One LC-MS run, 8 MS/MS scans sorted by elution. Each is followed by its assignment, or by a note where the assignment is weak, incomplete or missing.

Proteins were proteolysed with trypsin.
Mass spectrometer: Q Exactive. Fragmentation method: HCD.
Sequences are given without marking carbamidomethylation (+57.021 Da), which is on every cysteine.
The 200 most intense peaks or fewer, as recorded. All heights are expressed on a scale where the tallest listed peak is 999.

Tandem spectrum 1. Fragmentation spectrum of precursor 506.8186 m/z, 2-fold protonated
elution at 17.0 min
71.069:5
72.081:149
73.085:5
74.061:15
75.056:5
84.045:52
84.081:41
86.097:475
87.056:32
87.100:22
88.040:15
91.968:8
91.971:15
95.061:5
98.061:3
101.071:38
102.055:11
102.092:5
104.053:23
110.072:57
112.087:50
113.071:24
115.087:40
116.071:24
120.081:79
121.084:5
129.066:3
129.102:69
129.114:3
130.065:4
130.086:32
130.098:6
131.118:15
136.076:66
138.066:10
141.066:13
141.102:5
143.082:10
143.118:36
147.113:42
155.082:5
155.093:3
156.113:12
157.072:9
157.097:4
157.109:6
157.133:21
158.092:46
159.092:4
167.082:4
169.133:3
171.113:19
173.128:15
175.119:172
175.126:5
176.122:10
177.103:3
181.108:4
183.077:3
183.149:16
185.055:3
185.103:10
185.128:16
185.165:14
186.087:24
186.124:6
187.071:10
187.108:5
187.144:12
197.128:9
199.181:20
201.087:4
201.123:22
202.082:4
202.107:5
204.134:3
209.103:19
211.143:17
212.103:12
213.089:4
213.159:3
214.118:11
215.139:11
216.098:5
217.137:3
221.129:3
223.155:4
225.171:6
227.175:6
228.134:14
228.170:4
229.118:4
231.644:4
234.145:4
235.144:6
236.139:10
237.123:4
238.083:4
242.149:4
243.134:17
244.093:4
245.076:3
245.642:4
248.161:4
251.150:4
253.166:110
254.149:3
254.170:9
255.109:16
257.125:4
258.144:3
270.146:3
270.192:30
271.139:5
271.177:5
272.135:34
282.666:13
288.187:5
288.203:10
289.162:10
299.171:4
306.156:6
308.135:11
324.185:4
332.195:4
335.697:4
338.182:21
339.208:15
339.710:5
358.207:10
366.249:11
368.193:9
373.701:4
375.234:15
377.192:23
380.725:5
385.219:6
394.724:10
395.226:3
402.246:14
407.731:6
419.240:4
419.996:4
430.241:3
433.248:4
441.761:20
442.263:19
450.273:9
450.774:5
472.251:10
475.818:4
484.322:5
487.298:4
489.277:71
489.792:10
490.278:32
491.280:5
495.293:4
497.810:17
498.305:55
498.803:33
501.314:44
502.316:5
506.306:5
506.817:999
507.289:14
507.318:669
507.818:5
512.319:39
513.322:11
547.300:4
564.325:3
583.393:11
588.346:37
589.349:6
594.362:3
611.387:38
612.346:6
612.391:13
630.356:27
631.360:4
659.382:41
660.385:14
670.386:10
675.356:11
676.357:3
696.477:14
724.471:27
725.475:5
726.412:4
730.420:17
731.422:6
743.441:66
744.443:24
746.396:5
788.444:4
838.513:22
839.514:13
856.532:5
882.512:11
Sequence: unidentified

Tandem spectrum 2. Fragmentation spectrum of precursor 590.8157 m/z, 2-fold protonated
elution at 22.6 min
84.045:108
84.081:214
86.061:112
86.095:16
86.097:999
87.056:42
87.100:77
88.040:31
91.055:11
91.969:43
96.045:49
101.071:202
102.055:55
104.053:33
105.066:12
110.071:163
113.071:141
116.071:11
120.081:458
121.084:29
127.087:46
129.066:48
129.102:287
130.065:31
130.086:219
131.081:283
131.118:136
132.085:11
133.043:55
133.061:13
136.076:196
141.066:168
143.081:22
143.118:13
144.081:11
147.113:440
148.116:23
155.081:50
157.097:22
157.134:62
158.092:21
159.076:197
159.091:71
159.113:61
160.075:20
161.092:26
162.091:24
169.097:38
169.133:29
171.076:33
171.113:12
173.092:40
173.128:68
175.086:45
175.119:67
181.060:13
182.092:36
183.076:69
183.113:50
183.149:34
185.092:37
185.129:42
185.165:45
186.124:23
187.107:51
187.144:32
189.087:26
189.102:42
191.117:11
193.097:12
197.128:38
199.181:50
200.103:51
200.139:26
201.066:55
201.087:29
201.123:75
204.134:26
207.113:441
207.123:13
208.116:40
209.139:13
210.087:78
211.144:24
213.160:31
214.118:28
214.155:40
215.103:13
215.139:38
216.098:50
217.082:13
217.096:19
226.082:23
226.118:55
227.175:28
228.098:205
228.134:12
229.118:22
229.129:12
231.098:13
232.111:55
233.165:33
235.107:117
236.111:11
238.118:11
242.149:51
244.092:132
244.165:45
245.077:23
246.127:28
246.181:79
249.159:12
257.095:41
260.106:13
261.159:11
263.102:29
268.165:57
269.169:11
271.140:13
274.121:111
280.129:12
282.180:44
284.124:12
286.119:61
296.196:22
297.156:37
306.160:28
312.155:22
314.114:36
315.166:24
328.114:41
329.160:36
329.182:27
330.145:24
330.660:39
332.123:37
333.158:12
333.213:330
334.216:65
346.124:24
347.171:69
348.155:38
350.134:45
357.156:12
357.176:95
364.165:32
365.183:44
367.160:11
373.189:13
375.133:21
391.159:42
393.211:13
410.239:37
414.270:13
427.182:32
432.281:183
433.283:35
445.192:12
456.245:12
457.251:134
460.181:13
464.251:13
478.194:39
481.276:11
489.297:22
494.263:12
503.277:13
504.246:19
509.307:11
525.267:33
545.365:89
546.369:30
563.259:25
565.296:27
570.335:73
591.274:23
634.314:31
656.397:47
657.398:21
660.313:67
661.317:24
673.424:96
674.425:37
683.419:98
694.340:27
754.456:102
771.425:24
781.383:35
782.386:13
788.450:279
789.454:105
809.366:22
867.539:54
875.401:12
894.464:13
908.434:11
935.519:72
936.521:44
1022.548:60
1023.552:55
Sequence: GTSFDQIVSVK (prob. 99%)
Molecular formula: C52H85N13O18; Mass error: +2.8 ppm
Peak identities:
84.045,imm Q-NH3
84.081,imm K-NH3
86.097,imm L/I
87.100,imm L/I 13C
88.040,imm D
101.071,imm Q
120.081,imm F
121.084,imm F 13C
129.102,y1-H2O
130.086,y1-NH3
131.081,a2
132.085,a2 13C
141.066,b2-H2O
147.113,y1
148.116,y1 13C
159.076,b2
159.113,VS-CO internal
161.092,TS-CO internal
169.097,VS-H2O internal
171.076,TS-H2O internal
185.165,IV-CO internal
187.107,VS internal
189.087,TS internal
207.113,SF-CO internal
208.116,SF-CO internal 13C
213.160,IV internal
214.155,QI-CO internal
216.098,DQ-CO internal
217.096,SF-H2O internal
228.098,b3-H2O
235.107,SF internal
236.111,SF internal 13C
242.149,QI internal
244.092,DQ internal
246.181,y2
263.102,FD internal
332.123,SFD-H2O internal
333.213,y3
334.216,y3 13C
350.134,SFD internal
357.176,DQI internal
391.159,FDQ internal
414.270,y4-H2O
432.281,y4
433.283,y4 13C
456.245,DQIV internal
478.194,SFDQ internal
504.246,FDQI internal
545.365,y5
546.369,y5 13C
656.397,y6-NH3
657.398,y6-NH3 13C
673.424,y6
674.425,y6 13C
771.425,y7-NH3
788.450,y7
789.454,y7 13C
935.519,y8
936.521,y8 13C
1022.548,y9
1023.552,y9 13C

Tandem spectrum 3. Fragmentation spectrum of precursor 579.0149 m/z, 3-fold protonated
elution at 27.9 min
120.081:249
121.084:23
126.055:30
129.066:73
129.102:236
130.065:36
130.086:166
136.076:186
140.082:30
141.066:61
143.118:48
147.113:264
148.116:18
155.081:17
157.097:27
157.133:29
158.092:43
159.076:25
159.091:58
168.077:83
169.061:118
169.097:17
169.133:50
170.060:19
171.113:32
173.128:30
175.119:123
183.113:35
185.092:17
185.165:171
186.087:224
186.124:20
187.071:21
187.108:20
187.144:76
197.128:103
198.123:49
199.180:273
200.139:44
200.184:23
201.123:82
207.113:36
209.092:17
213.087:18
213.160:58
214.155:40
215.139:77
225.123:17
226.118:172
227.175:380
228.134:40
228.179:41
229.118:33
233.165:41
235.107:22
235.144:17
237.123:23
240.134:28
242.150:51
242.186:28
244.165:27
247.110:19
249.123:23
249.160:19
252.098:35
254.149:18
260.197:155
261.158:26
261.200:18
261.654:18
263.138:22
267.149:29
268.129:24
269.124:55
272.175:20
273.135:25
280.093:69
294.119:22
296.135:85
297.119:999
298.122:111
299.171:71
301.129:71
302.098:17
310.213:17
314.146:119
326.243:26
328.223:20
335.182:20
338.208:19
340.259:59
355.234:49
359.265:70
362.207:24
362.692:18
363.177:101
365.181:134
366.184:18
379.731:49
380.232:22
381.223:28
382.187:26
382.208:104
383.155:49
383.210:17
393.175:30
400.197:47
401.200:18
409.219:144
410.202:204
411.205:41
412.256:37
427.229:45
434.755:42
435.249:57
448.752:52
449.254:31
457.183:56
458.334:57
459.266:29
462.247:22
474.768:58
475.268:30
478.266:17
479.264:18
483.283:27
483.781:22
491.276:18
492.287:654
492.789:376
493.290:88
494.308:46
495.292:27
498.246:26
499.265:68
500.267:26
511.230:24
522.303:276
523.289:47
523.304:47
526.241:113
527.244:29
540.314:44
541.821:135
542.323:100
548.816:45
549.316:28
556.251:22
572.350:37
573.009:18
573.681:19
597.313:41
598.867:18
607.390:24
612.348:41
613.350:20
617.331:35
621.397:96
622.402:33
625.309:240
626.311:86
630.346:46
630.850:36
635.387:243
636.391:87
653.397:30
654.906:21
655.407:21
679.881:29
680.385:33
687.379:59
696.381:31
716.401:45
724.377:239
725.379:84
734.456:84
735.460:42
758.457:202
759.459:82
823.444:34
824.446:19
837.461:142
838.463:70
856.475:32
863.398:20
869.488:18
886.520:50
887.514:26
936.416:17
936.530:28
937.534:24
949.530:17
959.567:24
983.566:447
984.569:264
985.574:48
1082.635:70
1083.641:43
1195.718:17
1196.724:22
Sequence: none found

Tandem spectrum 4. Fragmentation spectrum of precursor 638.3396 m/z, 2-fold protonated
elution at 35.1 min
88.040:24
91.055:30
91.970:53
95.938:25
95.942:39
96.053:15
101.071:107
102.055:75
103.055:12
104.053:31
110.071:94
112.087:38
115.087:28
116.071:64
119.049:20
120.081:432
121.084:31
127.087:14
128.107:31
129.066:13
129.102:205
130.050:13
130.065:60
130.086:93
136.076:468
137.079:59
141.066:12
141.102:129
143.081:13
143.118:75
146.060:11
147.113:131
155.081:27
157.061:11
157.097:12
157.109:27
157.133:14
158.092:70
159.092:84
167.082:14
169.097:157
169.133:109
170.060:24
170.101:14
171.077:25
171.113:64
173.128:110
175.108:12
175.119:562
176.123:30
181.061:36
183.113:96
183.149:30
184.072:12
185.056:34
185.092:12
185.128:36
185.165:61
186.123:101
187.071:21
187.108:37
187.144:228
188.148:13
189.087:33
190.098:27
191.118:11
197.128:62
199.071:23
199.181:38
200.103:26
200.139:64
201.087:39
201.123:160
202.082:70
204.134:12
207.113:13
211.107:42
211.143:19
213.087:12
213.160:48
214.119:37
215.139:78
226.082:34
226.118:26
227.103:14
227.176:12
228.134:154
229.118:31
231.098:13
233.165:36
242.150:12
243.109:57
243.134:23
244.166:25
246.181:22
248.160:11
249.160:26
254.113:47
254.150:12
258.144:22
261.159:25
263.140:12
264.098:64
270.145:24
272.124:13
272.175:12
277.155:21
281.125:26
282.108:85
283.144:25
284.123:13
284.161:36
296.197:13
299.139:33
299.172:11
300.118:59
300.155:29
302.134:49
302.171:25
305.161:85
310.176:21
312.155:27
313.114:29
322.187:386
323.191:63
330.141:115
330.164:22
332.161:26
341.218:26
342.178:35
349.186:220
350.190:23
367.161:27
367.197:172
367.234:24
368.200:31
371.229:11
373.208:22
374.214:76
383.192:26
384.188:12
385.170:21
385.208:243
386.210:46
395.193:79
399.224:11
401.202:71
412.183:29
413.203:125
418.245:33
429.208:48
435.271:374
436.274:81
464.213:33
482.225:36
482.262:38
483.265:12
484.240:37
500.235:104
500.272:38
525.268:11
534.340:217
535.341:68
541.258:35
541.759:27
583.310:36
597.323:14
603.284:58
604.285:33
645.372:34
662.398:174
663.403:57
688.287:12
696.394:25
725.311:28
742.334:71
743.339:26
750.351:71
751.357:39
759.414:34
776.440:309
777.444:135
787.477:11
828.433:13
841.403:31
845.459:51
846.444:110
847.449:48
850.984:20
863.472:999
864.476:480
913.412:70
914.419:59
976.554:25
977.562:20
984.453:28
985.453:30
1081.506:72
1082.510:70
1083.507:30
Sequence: no peptide assigned

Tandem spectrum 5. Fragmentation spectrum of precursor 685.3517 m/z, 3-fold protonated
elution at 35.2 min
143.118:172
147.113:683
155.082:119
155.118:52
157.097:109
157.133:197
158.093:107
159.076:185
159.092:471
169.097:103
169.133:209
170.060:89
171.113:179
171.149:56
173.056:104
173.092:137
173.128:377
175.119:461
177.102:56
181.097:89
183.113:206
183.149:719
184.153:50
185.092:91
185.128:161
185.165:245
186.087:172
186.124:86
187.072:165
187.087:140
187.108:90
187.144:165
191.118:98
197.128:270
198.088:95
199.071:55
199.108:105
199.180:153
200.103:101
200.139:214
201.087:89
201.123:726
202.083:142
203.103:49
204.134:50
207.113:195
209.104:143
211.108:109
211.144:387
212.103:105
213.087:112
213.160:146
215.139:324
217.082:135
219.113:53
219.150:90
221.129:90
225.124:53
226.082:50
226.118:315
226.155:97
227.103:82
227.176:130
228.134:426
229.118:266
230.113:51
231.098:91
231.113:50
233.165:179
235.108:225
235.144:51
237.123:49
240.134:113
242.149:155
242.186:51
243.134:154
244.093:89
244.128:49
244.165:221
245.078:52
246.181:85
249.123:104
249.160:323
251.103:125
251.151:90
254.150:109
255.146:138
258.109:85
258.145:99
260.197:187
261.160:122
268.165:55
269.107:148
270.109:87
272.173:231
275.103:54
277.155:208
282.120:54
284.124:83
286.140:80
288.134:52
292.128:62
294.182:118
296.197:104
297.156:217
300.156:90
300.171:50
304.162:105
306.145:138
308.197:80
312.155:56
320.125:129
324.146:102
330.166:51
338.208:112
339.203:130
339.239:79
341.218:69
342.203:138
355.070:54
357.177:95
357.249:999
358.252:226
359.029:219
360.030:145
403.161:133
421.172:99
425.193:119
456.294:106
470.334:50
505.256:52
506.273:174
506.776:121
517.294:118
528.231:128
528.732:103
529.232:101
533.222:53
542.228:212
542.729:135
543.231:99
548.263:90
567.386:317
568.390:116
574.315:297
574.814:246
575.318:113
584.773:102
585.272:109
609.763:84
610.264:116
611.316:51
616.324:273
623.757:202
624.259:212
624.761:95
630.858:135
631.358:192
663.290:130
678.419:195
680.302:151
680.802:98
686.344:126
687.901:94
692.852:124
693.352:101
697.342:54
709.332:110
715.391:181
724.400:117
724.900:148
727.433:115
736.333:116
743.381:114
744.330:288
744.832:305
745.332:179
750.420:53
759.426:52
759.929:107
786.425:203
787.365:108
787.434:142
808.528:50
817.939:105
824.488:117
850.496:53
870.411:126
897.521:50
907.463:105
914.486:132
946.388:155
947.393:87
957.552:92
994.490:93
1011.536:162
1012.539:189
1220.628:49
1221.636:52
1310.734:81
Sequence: DGFTWHMAHYLQPLPIK (prob. 95%)
Molecular formula: C98H140N24O23S; Mass error: +4.3 ppm
Peak identities:
147.113,y1
159.092,imm W
173.056,b2
242.186,y2-H2O
260.197,y2
288.134,GFT-H2O internal
292.128,a3
306.145,GFT internal
308.197,PLP internal
320.125,b3
339.203,LQP internal
339.239,y3-H2O
357.249,y3
358.252,y3 13C
403.161,b4-H2O
421.172,b4
425.193,TWH internal
470.334,y4
533.222,b9-H2O(2+)
542.228,b9(2+)
542.729,b9(2+) 13C
543.231,b9(2+) 13C2
567.386,y5
568.390,y5 13C
623.757,b10(2+)
624.259,b10(2+) 13C
624.761,b10(2+) 13C2
678.419,y6-NH3
680.302,b11(2+)
680.802,b11(2+) 13C
724.400,y12(2+)
724.900,y12(2+) 13C
744.330,b12(2+)
744.832,b12(2+) 13C
745.332,b12(2+) 13C2
808.528,y7
946.388,b8
947.393,b8 13C
1310.734,y11

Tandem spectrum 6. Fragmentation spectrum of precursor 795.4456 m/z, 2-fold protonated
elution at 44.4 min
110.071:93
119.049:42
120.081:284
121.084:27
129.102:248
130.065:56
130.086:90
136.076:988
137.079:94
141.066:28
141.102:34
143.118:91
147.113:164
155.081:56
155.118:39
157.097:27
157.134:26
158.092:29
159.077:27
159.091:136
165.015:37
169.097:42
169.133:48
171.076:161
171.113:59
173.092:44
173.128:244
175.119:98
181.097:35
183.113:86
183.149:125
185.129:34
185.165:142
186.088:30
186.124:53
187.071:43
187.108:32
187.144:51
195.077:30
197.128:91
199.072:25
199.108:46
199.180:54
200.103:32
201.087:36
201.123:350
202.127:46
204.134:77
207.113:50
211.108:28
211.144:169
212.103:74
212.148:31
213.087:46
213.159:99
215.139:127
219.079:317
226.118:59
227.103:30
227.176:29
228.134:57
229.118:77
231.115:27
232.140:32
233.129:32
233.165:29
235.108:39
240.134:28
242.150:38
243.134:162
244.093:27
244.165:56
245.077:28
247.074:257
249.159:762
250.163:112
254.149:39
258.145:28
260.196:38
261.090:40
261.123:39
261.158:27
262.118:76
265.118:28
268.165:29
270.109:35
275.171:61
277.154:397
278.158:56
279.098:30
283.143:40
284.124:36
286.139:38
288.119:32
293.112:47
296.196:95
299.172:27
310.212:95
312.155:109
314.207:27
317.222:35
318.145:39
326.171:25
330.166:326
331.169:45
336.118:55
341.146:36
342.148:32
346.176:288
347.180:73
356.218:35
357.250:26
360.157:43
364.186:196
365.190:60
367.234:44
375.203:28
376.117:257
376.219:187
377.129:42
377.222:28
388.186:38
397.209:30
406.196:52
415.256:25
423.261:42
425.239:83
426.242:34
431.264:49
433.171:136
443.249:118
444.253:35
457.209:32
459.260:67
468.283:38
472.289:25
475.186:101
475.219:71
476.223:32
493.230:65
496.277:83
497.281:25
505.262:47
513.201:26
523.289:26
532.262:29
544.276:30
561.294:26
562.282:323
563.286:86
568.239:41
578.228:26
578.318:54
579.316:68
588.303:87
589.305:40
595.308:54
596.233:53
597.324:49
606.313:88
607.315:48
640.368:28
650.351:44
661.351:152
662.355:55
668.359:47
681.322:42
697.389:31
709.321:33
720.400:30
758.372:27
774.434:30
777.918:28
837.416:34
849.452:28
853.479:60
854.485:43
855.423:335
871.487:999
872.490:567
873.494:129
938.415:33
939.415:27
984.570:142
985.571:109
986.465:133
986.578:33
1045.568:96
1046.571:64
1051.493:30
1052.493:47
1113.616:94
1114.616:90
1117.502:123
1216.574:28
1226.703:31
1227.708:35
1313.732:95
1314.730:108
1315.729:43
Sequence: not identified

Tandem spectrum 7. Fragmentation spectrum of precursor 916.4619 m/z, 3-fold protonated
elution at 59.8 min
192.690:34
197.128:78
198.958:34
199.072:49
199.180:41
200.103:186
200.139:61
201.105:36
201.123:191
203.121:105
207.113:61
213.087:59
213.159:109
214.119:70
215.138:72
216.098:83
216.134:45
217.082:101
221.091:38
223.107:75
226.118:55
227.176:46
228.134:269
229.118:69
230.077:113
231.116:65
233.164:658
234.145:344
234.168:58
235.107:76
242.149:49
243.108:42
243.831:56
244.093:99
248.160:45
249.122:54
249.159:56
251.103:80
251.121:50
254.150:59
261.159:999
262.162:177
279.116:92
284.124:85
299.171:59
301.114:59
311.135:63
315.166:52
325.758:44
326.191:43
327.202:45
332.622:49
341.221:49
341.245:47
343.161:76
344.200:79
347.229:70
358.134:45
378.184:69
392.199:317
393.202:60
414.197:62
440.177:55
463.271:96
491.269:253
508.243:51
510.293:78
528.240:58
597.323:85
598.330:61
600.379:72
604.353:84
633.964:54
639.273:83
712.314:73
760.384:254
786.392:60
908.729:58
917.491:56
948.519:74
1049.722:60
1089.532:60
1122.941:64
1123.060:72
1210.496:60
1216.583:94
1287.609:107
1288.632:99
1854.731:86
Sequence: LFMVISEADNLVQAQDNVYSYLSK (prob. 90%)
Molecular formula: C123H191N29O40S; Mass error: +4.2 ppm
Peak identities:
199.072,SE-H2O internal
200.103,QA internal
200.139,NL-CO internal
201.105,QA internal 13C
201.123,IS internal
203.121,MV-CO internal
213.159,VI internal
214.119,NV internal
216.098,QD-CO internal
216.134,y2-H2O
217.082,SE internal
223.107,YS-CO internal
228.134,NL internal
230.077,DN internal
231.116,MV internal
233.164,a2
234.145,y2
234.168,a2 13C
244.093,QD internal
251.103,YS internal
251.121,FM-CO internal
261.159,b2
262.162,b2 13C
279.116,FM internal
299.171,VQA internal
301.114,ADN internal
327.202,NLV internal
341.221,LVQ internal
343.161,DNL internal
344.200,MVI internal
347.229,y3
358.134,QDN internal
378.184,FMV internal
392.199,b3
393.202,b3 13C
414.197,ADNL internal
463.271,a4
491.269,b4
510.293,y4
597.323,y5
598.330,y5 13C
604.353,b5
760.384,y6
1216.583,y10
1287.609,y11

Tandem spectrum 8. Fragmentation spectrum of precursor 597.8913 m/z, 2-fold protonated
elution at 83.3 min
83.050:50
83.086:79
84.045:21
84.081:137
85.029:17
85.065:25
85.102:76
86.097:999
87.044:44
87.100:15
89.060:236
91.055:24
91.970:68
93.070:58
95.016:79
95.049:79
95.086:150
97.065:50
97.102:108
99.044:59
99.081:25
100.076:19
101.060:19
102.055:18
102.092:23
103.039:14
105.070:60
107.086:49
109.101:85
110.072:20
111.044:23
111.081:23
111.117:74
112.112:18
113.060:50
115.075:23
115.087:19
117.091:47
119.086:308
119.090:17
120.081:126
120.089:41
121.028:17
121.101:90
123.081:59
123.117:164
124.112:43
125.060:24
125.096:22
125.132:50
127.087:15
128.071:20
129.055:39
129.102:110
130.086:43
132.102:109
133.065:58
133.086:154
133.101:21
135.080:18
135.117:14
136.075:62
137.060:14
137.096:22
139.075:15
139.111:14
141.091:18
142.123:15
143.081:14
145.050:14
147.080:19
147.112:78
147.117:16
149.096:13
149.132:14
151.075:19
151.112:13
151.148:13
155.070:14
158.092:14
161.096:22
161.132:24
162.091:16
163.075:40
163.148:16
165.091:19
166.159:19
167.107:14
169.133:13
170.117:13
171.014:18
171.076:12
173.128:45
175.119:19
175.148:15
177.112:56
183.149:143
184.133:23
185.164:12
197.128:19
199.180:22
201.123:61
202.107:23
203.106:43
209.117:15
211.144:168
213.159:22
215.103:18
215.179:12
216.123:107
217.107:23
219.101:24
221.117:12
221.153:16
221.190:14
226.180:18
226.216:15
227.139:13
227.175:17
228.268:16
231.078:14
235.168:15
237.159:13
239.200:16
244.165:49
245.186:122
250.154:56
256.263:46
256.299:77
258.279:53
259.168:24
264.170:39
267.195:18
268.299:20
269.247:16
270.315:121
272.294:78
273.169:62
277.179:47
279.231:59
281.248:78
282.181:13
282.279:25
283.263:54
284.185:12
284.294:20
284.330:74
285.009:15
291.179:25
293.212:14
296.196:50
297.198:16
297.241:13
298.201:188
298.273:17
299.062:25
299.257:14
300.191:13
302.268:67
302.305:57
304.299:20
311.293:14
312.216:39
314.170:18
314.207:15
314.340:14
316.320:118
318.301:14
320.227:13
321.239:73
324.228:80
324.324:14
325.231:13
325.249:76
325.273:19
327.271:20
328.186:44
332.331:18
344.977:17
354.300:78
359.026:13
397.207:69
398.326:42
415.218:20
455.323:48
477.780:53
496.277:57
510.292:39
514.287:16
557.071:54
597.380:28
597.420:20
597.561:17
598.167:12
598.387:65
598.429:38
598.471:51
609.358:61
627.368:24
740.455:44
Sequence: unidentified